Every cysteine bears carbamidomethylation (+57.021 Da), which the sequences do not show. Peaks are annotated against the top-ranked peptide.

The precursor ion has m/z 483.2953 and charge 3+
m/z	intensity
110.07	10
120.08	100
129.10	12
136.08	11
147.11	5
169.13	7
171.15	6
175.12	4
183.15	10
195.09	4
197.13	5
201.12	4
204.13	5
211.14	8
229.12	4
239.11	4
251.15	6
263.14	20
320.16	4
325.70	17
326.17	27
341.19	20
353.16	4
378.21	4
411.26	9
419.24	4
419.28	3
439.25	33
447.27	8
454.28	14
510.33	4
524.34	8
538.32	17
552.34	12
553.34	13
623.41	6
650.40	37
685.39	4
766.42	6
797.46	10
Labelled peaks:
ion	m/z
y1+ +K	147.11
y2+ +G	204.13
y3+ +H	341.19
y4+ +L	454.28
y5+ +V	553.34
y6+ +P	650.40
y6++	325.70
y7+ +F	797.46
b2+ +IP	211.14
b4+ +LD	439.25
b5+ +L	552.34
y1-H2O+	129.10
a2+	183.15
a4+	411.26
a5+	524.34
int PV-CO	169.13
int HG	195.09
int PV	197.13
int LD-CO	201.12
int LD	229.12
int LH	251.15
int PLD	326.17
int PVLH	447.27
int PLDLV	538.32
int PLDLVF	685.39
H immonium	110.07
F immonium	120.08
Proposed sequence: IPLDLVFPVLHGK
Confidence: 0.99
Modifications: none | Elemental formula: C71H114N16O16 | Monoisotopic mass: 1446.8599 Da | Bonds covered: 10 of 12 | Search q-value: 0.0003 | Measured neutral mass: 1446.864 Da

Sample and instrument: Digest: trypsin. The mass spectrometer used was Orbitrap Exploris 480, with HCD as the fragmentation method.